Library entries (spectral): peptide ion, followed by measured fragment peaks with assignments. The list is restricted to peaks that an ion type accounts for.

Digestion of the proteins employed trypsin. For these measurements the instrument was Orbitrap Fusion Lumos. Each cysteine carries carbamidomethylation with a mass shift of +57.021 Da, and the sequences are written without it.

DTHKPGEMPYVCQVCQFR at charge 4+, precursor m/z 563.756
101.071,5(Imm-Q) 104.053,2(Imm-M) 110.071,3(Imm-H) 133.043,21(Imm-C(cam)) 136.076,5(Imm-Y) 175.119,8(y1) 217.082,2(b2) 233.128,7(int PY-28) 260.106,2(int VC) 261.122,8(int PY)
284.123,4(int PGE) 289.096,12(int CQ) 305.161,2(y2-17) 322.186,6(y2) 354.141,4(b3) 360.190,3(int PYV) 388.165,3(int VCQ) 415.161,5(int PGEM) 433.220,4(y3-17) 450.245,14(y3)
482.236,5(b4) 488.225,2(b9-18(2+)) 569.750,3(b10-18(2+)) 593.249,8(y4-17) 610.275,100(y4) 709.342,44(y5) 765.356,3(b7) 820.377,14(y6-17) 837.402,19(y6) 896.389,22(b8)
965.453,6(a9) 980.407,8(y7-17) 993.445,25(b9) 997.432,11(y7) 1128.514,23(a10) 1156.506,75(b10) 1227.579,13(a11) 1255.574,41(b11) 1387.619,2(a12) 1415.603,7(b12)
1543.662,4(b13)
Match confidence: near certain, 99%

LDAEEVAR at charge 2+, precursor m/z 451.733
102.054,2(Imm-E) 158.091,3(y1-17) 159.075,4(int DA-28) 173.090,4(int AE-28) 175.119,20(y1) 187.069,4(int DA) 201.088,7(int AE) 201.123,28(a2) 229.117,39(b2) 246.156,6(y2)
259.092,2(int EE) 300.153,4(b3) 316.112,3(int DAE) 328.198,3(y3-17) 330.128,7(int AEE) 345.224,17(y3) 358.160,2(int EEV) 411.187,2(b4-18) 429.196,3(b4) 456.254,4(y4-18)
474.266,37(y4) 585.297,5(y5-18) 603.309,34(y5) 656.330,1(y6-18) 674.345,100(y6) 771.356,6(y7-18) 772.351,9(y7-17) 789.372,93(y7)
Match confidence: near certain, 99%